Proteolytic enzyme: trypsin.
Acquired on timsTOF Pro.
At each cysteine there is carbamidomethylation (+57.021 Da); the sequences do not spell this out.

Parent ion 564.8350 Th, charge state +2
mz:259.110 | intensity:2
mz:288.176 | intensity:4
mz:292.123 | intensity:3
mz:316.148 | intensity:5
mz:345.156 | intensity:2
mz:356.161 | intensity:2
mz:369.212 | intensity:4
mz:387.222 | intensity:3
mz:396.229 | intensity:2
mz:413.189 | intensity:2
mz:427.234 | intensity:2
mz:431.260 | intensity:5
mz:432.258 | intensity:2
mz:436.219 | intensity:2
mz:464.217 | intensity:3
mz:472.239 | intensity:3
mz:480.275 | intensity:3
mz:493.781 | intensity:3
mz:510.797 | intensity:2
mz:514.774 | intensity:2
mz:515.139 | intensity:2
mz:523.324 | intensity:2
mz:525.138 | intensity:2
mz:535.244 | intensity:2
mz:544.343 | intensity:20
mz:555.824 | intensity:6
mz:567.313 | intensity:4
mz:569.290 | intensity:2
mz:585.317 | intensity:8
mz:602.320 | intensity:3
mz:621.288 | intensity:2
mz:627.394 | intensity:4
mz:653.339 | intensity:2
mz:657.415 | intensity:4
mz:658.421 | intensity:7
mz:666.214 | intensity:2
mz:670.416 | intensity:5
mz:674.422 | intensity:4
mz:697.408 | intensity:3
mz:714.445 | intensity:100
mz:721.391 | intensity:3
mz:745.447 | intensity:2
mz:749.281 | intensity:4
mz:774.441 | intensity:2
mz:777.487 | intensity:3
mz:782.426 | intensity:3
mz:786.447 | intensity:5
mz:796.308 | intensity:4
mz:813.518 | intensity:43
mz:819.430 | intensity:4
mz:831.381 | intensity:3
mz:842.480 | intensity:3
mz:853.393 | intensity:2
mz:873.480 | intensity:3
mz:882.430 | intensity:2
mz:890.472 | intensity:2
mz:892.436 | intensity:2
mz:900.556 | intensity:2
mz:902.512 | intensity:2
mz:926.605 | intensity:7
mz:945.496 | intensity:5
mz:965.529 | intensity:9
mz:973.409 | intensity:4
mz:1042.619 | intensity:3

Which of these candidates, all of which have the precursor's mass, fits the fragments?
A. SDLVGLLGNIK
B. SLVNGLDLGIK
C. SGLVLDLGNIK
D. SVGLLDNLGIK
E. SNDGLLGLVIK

Candidate A, SDLVGLLGNIK. In terms of matched b and y ions, the counts are 8 for A, 1 for B, 3 for C, 2 for D and 0 for E.

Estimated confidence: 0.99
Peaks accounted for: [(316.148, "b3"), (431.260, "y4"), (472.239, "b5"), (544.343, "y5"), (555.824, "precursor-H2O^2"), (567.313, "b6-H2O"), (585.317, "b6"), (714.445, "y7"), (813.518, "y8"), (926.605, "y9"), (965.529, "b10-NH3")]